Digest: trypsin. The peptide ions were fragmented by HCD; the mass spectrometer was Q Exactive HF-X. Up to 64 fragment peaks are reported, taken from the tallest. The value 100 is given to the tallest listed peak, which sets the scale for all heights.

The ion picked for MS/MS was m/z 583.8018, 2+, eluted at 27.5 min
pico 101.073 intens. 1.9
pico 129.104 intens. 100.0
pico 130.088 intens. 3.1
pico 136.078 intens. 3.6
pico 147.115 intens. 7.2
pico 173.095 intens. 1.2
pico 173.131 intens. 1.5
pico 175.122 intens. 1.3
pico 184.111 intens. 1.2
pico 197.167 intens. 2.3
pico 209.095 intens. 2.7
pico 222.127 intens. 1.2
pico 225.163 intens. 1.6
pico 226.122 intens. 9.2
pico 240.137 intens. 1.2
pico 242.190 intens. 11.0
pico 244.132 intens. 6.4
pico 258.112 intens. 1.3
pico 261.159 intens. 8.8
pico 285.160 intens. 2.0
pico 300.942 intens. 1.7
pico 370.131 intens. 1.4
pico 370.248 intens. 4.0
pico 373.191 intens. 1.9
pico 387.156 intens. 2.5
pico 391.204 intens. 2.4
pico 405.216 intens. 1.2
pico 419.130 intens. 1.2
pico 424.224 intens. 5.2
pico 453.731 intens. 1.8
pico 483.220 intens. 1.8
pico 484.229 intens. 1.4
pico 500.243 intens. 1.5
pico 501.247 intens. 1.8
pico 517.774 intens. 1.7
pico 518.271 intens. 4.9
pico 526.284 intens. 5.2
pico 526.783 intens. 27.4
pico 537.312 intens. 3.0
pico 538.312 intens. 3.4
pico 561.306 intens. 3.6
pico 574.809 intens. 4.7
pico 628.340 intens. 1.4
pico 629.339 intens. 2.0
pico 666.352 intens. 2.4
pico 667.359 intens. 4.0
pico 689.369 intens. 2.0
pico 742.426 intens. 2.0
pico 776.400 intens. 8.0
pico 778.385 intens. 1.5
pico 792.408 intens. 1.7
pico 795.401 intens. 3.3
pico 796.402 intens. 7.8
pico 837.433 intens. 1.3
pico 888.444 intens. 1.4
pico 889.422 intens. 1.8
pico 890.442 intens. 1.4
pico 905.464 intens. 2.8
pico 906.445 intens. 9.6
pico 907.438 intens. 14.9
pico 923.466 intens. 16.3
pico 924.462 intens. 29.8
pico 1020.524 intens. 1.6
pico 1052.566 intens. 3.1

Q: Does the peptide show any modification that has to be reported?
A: No reportable modification.

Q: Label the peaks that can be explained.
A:
m/z 101.073: immonium Q
m/z 175.122: y1
m/z 226.122: b2-H2O
m/z 244.132: b2
m/z 373.191: b3-H2O
m/z 391.204: b3
m/z 405.216: y3
m/z 453.731: y8-NH3++
m/z 517.774: y9-NH3++
m/z 526.284: y9++
m/z 561.306: y5
m/z 689.369: y6
m/z 776.400: y7
m/z 905.464: y8-H2O
m/z 906.445: y8-NH3
m/z 923.466: y8

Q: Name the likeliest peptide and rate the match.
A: DKFSQGVTER
Probability correct: 99%